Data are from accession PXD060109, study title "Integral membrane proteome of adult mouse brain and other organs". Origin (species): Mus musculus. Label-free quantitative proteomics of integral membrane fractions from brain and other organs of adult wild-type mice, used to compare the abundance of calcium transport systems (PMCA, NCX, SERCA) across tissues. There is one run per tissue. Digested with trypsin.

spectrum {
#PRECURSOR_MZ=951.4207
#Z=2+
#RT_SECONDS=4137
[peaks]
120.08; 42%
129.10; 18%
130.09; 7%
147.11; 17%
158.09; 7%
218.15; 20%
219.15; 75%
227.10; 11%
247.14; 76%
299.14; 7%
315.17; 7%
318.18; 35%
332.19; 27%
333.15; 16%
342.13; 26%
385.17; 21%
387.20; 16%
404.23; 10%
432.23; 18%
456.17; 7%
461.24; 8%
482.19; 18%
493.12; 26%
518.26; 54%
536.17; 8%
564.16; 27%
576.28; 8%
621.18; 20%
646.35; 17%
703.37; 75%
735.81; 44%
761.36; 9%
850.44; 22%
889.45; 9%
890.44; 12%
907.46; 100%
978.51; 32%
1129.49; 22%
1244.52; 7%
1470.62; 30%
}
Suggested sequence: VFANPEDC(+47.98)AGFGKGENAK
P(correct): 90%
Modifications: trioxidation on C8; Elemental formula: C80H120N22O30S; Theoretical neutral mass: 1900.8261 Da; Precursor error: +0.4 ppm; Explained intensity: 91%; Backbone bonds with an ion: 15 of 17; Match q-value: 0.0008; From protein: Microsomal glutathione S-transferase 1 (Mgst1, Q91VS7); Residues: 43-60; Protein's organism: Mus musculus; Order not fixed by the main ion series: V1-F2, P5-E6
Explained peaks:
* 907.46 = y9
* 247.14 = b2
* 219.15 = a2
* 703.37 = y7
* 518.26 = y5
* 735.81 = y14++
* 120.08 = immonium F
* 318.18 = b3
* 978.51 = y10
* 1470.62 = y14
* 564.16 = internal-PEDC(+47.98)A
* 332.19 = y3
* 342.13 = internal-PED
* 493.12 = internal-PEDC(+47.98)
* 1129.49 = y11
* 850.44 = y8
* 218.15 = y2
* 621.18 = internal-PEDC(+47.98)AG
* 129.10 = y1-H2O
* 432.23 = b4
* 646.35 = y6
* 147.11 = y1
* 333.15 = internal-FAN
* 890.44 = y9-NH3
* 227.10 = internal-PE
* 404.23 = a4
* 889.45 = y9-H2O
* 461.24 = y4
* 1244.52 = y12
* 315.17 = y3-NH3
* 130.09 = y1-NH3
* 456.17 = internal-NPED